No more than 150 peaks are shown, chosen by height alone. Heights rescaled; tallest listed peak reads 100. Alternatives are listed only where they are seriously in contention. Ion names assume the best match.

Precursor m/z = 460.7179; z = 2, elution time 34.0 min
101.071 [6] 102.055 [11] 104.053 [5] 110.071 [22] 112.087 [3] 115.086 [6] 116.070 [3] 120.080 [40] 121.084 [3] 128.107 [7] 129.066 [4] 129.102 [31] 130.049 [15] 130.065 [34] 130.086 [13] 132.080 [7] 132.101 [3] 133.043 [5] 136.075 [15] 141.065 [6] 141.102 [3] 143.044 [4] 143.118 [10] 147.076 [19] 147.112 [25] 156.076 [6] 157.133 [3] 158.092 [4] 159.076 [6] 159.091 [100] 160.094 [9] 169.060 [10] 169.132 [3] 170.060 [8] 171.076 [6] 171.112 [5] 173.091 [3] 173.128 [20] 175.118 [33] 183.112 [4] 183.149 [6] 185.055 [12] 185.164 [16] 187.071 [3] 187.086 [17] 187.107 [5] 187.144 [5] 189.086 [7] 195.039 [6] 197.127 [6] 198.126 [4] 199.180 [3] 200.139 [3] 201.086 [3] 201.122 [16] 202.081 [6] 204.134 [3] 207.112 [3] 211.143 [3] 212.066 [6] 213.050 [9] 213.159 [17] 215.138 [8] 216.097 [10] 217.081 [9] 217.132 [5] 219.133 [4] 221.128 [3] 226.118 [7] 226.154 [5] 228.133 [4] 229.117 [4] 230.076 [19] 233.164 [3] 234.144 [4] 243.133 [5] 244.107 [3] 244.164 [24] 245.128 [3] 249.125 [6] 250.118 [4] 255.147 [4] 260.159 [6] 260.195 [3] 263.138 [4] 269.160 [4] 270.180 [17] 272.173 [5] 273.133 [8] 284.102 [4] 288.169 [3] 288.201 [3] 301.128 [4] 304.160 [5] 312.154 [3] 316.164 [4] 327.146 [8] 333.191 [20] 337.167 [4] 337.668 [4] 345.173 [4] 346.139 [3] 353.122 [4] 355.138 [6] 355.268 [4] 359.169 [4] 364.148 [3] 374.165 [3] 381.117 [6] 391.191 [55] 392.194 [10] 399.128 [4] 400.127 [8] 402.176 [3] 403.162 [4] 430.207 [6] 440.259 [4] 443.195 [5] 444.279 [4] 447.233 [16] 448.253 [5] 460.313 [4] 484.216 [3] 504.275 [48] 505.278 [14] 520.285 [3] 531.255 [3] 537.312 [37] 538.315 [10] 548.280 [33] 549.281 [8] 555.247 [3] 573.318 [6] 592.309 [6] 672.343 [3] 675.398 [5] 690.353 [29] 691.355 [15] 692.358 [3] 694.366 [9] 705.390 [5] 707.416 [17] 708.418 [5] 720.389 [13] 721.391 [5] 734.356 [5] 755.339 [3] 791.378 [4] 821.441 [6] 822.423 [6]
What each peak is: 147.112 y1, 333.191 y2, 447.233 y3, 548.280 y4, 734.356 y5, 791.378 y6, 187.071 b2, 129.102 y1-H2O, 130.086 y1-NH3, 316.164 y2-NH3, 430.207 y3-NH3, 531.255 y4-NH3, 359.169 y5-NH3 2+, 169.060 b2-H2O, 355.138 b3-H2O, 102.055 a1, 159.076 a2, 402.176 int. WTN, 159.091 Imm-W, 160.094 Imm-W isotope, 549.281 y4 isotope
Shortlist:
#1 EGWTNWK | 99%
Molecular formula: C43H57N11O12 | Calculated mass: 919.4188 Da | Error: +2.6 ppm | Backbone bonds with an ion: 6 of 6 | From protein: alpha-L-fucosidase (LOC116295976, A0A6P8I4V7) | Measured neutral mass: 919.421 Da | Specificity: one end was not made by the enzyme

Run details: Sample organism: Actinia fragacea. Conditions of this sample: extract: SDT buffer protein extract, trypsin digest. For digestion, trypsin was used. Instrument of acquisition: Q Exactive HF.